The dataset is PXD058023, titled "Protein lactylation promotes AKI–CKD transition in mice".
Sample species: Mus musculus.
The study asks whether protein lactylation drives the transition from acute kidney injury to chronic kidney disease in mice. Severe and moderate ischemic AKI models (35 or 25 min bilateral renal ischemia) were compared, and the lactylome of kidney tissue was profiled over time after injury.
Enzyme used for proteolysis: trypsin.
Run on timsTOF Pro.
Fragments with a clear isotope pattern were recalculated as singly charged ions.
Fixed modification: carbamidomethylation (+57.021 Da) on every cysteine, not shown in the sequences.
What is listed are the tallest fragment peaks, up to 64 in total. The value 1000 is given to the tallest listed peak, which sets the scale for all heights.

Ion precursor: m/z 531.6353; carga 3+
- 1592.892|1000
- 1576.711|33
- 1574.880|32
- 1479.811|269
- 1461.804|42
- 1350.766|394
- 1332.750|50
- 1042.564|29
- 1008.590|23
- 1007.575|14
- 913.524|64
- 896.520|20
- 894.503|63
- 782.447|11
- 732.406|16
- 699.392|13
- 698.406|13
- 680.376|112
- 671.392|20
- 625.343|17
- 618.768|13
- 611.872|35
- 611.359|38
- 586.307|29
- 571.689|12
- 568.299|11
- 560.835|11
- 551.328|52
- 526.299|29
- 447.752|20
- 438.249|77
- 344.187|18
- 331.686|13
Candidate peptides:
- LEETLLK[+86.0368]ELPGHK	90%
Molecular formula: C72H121N17O23
Calculated mass: 1591.8821 Da
Precursor error: +1.2 ppm
Backbone bonds with an ion: 9 of 12
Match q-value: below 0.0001
From protein: Interferon gamma inducible protein 47 (Ifi47, Q99M59)
Location: 248-260
Protein's organism: Mus musculus
Measured neutral mass: 1591.884 Da
What each peak is:
438.249	y4
551.328	y5
680.376	y6
894.503	y7
447.752	y7++
1007.575	y8
560.835	y9++
611.359	y10++
1350.766	y11
1479.811	y12
586.307	b5
699.392	b6
913.524	b7
1042.564	b8
331.686	y6-H2O++
1332.750	y11-H2O
1461.804	y12-H2O
568.299	b5-H2O
344.187	a3
671.392	a6
1592.892	precursor